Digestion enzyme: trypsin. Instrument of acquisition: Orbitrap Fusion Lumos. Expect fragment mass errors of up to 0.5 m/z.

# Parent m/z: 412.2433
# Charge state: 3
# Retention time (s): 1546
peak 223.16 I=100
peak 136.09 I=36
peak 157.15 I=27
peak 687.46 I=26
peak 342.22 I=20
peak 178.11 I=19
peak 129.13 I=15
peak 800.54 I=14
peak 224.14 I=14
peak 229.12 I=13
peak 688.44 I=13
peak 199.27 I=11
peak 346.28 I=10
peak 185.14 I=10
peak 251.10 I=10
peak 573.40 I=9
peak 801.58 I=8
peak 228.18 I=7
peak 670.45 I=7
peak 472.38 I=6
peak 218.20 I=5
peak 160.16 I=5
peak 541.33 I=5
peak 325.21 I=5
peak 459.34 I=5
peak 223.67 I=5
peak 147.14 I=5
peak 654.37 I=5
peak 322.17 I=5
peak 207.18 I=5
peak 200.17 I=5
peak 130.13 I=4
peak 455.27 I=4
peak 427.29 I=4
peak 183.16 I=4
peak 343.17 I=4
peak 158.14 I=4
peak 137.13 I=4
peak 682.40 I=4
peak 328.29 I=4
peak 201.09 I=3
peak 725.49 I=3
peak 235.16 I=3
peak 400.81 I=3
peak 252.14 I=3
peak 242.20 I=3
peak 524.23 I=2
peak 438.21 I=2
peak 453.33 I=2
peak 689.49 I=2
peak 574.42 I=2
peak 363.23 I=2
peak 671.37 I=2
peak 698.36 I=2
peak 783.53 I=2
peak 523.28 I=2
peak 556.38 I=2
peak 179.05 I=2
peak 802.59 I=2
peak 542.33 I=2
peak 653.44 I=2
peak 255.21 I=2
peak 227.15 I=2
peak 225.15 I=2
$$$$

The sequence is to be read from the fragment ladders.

The 3+ precursor ion, m/z 412.2433, has neutral mass 1233.708 Da.

Beginning at water plus a proton (19.018), read the y ions from the C-terminus:
y1 147.14: +128.12 = K/Q
y2 218.20: +71.06 = A
y3 346.28: +128.08 = K/Q
y4 459.34: +113.06 = L/I
y5 573.40: +114.06 = N
y6 687.46: +114.06 = N
y7 800.54: +113.08 = L/I
From the final y ion to the whole peptide (MH+): 434.18 = a gap, not read here

b-ion ladder, read starting at the N-terminus, from a single proton (1.007):
b2 251.10: +250.09 = tentatively H + L/I, or S + Y, order unknown
b3 322.17: +71.07 = A

Joining the ladders at b 322.17 and y 800.54: 113.01 = L/I

So far the sequence reads [250.09 Da]ALLNNL(K/Q)A(K/Q), with masses in place of the unread parts. L is written for L/I.

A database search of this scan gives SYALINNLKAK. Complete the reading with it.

250.09: SY, 250.095 by calculation
The whole peptide comes to 1233.708 Da, against 1233.708 measured.

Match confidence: high, 99%
Annotation:
* 223.16 = a2
* 136.09 = Y immonium
* 687.46 = y6
* 129.13 = y1-H2O
* 800.54 = y7
* 688.44 = y6 M+1
* 346.28 = y3
* 251.10 = b2
* 573.40 = y5
* 801.58 = y7 M+1
* 218.20 = y2
* 459.34 = y4
* 147.14 = y1
* 322.17 = b3
* 328.29 = y3-H2O
* 400.81 = y7++